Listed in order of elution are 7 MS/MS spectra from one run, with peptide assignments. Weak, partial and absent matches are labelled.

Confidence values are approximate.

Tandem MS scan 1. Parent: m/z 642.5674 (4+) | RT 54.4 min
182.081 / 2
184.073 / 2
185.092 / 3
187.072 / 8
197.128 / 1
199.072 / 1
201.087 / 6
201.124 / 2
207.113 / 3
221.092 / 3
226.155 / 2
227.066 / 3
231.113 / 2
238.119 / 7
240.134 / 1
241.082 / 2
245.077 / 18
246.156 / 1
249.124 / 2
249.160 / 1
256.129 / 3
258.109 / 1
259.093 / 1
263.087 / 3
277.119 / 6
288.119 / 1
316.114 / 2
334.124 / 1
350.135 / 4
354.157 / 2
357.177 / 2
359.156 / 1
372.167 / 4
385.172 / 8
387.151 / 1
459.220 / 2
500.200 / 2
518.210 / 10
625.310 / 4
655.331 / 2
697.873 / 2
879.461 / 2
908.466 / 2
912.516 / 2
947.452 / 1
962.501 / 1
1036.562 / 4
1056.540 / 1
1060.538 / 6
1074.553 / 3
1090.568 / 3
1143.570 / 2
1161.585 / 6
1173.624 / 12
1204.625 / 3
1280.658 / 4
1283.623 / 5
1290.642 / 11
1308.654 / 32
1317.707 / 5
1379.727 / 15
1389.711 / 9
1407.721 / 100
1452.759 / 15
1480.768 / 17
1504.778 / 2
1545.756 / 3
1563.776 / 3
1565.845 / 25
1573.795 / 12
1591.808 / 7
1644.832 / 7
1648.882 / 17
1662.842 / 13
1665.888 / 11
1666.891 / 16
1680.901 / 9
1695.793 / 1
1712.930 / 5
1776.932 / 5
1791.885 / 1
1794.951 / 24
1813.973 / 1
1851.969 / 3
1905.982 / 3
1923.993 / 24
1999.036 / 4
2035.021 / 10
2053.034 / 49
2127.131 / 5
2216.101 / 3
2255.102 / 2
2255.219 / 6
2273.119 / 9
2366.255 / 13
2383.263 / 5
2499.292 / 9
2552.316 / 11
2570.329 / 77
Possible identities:
- KTKPIWTRNPDDITQEEYGEF [90%]
Assigned peaks: 2053.034 (b17), 1565.845 (b13), 1794.951 (b15), 1923.993 (b16), 1648.882 (b14-H2O), 1666.891 (b14), 1452.759 (b12), 2035.021 (b17-H2O), 2273.119 (b19), 277.119 (y2-H2O), 1776.932 (b15-H2O), 350.135 (internal EYG), 2216.101 (b18), 1905.982 (b16-H2O), 2255.102 (b19-H2O), 359.156 (internal TQE), 387.151 (internal QEE), 962.501 (b16²⁺)
Probably co-isolated: ADEKKFWGKYLYEIARRHPY (4+), giving 182.081 (y1), 187.072 (b2), 316.114 (b3), 912.516 (y7), 1090.568 (b9), 1204.625 (y9), 1317.707 (y10), 1480.768 (y11), 1665.888 (y13), 1851.969 (y14), 1999.036 (b16), 2127.131 (y16), 2255.219 (y17), 2499.292 (y19)

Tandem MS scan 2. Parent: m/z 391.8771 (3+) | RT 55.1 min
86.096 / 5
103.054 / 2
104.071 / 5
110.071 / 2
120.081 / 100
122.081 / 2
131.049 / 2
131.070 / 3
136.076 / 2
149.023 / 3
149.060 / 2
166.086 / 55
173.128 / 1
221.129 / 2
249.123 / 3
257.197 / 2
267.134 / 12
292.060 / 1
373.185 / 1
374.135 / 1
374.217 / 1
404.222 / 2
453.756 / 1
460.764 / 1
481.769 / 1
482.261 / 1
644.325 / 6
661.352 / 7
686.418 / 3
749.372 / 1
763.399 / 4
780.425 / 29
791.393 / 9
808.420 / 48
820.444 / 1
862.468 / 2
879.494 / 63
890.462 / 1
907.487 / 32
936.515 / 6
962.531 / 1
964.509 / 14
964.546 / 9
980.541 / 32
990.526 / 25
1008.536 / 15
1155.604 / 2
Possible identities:
- RSRGFGFVTF [90%]
Assigned peaks: 120.081 (imm. F), 879.494 (a8), 166.086 (y1), 808.420 (b7), 980.541 (a9), 907.487 (b8), 780.425 (a7), 990.526 (b9-H2O), 1008.536 (b9), 267.134 (y2), 791.393 (b7-NH3), 661.352 (b6), 644.325 (b6-NH3), 249.123 (y2-H2O), 890.462 (b8-NH3)

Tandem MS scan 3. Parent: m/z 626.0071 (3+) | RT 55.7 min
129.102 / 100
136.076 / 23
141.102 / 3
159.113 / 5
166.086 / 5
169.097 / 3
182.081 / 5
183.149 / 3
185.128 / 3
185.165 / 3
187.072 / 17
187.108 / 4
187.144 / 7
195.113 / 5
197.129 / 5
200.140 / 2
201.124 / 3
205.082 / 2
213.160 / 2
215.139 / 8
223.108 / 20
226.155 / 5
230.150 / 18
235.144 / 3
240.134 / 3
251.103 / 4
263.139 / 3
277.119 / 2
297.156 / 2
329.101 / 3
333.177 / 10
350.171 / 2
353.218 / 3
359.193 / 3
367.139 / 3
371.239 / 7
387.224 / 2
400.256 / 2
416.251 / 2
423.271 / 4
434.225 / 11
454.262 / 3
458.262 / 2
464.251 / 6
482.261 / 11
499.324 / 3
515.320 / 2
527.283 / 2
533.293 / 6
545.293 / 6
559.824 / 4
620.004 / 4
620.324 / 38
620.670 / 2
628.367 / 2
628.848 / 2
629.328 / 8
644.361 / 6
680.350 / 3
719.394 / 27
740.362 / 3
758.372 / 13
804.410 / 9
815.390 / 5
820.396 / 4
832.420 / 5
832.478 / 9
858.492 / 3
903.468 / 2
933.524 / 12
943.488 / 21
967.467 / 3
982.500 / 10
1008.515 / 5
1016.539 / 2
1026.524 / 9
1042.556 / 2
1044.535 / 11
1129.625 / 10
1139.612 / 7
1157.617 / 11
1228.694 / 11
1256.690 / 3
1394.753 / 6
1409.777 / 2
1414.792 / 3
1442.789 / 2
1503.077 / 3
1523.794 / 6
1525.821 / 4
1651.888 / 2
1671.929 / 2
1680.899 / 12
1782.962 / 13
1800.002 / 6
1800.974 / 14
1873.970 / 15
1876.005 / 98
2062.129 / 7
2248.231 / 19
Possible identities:
- (pyro)-QLKEFEGKTLVSVTKEG [99%]
Assigned peaks: 1876.005 (prec), 620.324 (y6), 719.394 (y7), 943.488 (b8), 187.072 (y2-H2O), 1800.974 (b16), 758.372 (b6), 1782.962 (b16-H2O), 933.524 (y9), 1228.694 (a11), 1157.617 (b10), 434.225 (y4), 1044.535 (b9), 482.261 (b4), 1129.625 (a10), 333.177 (y3), 832.478 (y8), 1026.524 (b9-H2O), 629.328 (b5), 1139.612 (b10-H2O), 533.293 (y5), 464.251 (b4-H2O), 1523.794 (y14), 1394.753 (y13), 197.129 (a2), 815.390 (b7), 1525.821 (b14-H2O), 620.004 (prec-H2O³⁺), 559.824 (y11²⁺), 1414.792 (a13), 353.218 (b3), 740.362 (b6-H2O), 454.262 (a4), 1256.690 (b11), 359.193 (internal TKE), 458.262 (y9-H2O²⁺), 205.082 (y2), 1651.888 (y15), 1671.929 (b15), 416.251 (internal SVTK), 1016.539 (a9), 387.224 (internal VSVT), 1442.789 (b13), 628.848 (b11²⁺), 400.256 (internal GKTL)

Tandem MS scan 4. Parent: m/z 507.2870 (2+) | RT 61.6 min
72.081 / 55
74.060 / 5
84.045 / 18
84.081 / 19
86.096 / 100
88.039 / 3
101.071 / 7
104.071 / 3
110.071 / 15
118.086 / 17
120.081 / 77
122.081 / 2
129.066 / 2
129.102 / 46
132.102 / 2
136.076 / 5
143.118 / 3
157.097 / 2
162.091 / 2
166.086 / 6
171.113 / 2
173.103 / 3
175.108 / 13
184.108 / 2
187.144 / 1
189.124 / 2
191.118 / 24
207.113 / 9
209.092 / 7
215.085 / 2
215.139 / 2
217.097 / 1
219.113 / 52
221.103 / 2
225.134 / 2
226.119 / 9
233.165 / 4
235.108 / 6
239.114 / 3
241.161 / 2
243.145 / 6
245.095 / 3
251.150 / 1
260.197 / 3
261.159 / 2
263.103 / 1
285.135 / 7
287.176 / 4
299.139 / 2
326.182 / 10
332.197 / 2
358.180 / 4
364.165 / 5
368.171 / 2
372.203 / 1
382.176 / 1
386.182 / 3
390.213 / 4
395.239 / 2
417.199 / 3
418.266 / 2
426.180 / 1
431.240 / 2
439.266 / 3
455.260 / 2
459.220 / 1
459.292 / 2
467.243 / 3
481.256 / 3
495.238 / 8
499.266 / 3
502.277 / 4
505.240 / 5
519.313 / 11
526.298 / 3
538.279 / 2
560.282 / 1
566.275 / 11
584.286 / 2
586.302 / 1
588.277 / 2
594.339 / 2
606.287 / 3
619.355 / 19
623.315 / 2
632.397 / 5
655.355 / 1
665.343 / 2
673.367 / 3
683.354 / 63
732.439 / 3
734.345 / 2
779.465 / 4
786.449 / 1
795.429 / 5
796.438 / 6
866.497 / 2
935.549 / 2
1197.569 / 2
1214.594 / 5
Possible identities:
- FSFITGTKL [98%]
Assigned peaks: 86.096 (imm. L/I), 120.081 (imm. F), 84.081 (imm. K-NH3), 519.313 (y5), 207.113 (a2), 235.108 (b2), 74.060 (imm. T), 364.165 (b3-H2O), 632.397 (y6), 779.465 (y7), 260.197 (y2), 418.266 (y4), 866.497 (y8), 132.102 (y1), 217.097 (b2-H2O), 382.176 (b3)
Probably co-isolated: NKFDTQLFHTIGV (3+), giving 118.086 (y1), 175.108 (y2), 243.145 (b2), 390.213 (b3), 505.240 (b4), 526.298 (y5), 606.287 (b5), 673.367 (y6), 734.345 (b6), 786.449 (y7)

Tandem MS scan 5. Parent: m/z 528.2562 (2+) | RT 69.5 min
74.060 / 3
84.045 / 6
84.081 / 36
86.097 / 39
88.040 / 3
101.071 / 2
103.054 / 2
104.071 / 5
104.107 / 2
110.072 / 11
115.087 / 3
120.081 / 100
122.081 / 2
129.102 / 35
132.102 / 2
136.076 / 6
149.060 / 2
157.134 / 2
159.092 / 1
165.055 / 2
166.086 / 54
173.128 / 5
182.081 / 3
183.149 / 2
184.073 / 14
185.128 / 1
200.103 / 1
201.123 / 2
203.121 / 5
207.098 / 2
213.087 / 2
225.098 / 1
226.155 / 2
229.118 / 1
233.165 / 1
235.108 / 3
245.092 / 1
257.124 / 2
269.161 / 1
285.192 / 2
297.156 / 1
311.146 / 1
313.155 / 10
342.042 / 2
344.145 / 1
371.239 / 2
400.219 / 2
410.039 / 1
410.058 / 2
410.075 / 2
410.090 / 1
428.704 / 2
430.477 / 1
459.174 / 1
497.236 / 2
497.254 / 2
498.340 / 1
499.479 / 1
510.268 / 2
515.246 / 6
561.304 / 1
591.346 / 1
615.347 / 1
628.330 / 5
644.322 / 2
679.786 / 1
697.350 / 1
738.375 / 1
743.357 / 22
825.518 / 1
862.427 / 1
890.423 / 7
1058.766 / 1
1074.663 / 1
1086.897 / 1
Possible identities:
- KGVDDLDFF [99%]
Assigned peaks: 120.081 (imm. F), 166.086 (y1), 86.097 (imm. L/I), 84.081 (imm. K-NH3), 743.357 (b7), 313.155 (y2), 890.423 (b8), 515.246 (b5), 628.330 (b6), 88.040 (imm. D), 201.123 (internal DL-CO), 400.219 (b4), 285.192 (b3), 497.236 (b5-H2O), 229.118 (internal DL), 459.174 (internal DDLD), 862.427 (a8), 344.145 (internal DDL)

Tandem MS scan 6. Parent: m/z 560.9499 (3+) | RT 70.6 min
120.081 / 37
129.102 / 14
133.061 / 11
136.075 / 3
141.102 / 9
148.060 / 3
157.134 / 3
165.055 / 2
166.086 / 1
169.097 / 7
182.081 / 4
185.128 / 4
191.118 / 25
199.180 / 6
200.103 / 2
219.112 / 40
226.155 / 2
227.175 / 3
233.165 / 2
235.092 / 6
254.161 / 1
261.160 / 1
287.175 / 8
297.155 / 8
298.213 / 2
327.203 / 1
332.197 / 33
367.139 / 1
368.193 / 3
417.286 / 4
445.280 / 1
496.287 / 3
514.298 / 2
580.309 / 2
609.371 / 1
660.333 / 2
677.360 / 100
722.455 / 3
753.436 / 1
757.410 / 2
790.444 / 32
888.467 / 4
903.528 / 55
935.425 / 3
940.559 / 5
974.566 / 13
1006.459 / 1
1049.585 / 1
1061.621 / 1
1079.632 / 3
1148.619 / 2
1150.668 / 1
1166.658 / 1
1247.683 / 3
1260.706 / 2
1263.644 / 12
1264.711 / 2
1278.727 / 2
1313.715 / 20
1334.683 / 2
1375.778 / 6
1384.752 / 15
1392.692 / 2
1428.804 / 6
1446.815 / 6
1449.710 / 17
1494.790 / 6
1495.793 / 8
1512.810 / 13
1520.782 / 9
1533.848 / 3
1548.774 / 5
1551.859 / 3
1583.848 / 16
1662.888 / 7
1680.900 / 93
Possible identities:
- DFRRVVDFIDEGVN [60%]
Assigned peaks: 120.081 (imm. F), 1449.710 (b12), 1263.644 (b10), 133.061 (y1), 1520.782 (a13), 1548.774 (b13), 888.467 (b7), 1392.692 (b11), 1148.619 (b9)
Probably co-isolated: PAQAPKRTQAPTKASE (3+), giving 148.060 (y1), 169.097 (b2), 235.092 (y2), 297.155 (b3), 368.193 (b4), 1049.585 (b10), 1247.683 (b12), 1313.715 (y12), 1375.778 (b13), 1384.752 (y13), 1446.815 (b14), 1512.810 (y14), 1533.848 (b15), 1583.848 (y15)

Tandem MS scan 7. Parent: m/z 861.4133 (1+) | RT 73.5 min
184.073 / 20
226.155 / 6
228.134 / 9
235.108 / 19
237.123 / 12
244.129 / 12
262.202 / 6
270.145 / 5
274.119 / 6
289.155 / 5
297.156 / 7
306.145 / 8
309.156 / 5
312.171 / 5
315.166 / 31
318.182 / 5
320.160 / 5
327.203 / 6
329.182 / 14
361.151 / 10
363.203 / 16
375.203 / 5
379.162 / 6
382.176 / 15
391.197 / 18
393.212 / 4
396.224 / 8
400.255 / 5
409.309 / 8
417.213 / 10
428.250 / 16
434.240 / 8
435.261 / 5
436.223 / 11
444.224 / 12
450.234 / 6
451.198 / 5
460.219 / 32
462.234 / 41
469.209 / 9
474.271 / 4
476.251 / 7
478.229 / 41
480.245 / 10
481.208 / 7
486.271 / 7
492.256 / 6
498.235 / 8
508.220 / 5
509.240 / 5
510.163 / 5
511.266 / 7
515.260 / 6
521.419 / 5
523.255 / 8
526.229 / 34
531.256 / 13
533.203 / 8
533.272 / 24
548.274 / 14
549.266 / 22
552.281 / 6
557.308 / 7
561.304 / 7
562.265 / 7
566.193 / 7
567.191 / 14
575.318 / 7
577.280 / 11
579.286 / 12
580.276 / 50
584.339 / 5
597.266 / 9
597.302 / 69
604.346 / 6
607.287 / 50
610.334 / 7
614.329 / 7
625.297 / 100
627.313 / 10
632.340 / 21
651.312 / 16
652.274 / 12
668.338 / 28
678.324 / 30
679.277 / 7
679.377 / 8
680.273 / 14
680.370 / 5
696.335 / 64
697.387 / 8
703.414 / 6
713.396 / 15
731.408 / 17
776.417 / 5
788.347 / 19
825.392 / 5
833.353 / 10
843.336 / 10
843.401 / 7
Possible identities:
- YAFSGVAF [99%]
Assigned peaks: 625.297 (b6), 597.302 (a6), 696.335 (b7), 607.287 (b6-H2O), 462.234 (y5-H2O), 526.229 (b5), 315.166 (internal SGVA), 678.324 (b7-H2O), 668.338 (a7), 235.108 (b2), 391.197 (internal FSGV), 382.176 (b3), 237.123 (y2), 244.129 (internal SGV), 480.245 (y5), 627.313 (y6), 228.134 (internal GVA), 469.209 (b4), 498.235 (a5), 306.145 (internal AFS), 843.401 (prec-H2O), 451.198 (b4-H2O), 375.203 (y4-H2O), 318.182 (y3-H2O), 508.220 (b5-H2O), 393.212 (y4)

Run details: The study's record names Homo sapiens and Human immunodeficiency virus 1. Conditions of this sample: strain: CD4.221-C*12:02; material: B lymphoblastoid cells; treatment: HIV-1 NL4-3 PolV472A infection; genotype: virus Pol V472A mutant; time: 3 days post infection; extract: HLA class I peptides (W6/32 immunoprecipitation); fraction: even fraction pool. Take into account that no protease digestion was applied to these peptides. Instrument: Q Exactive HF.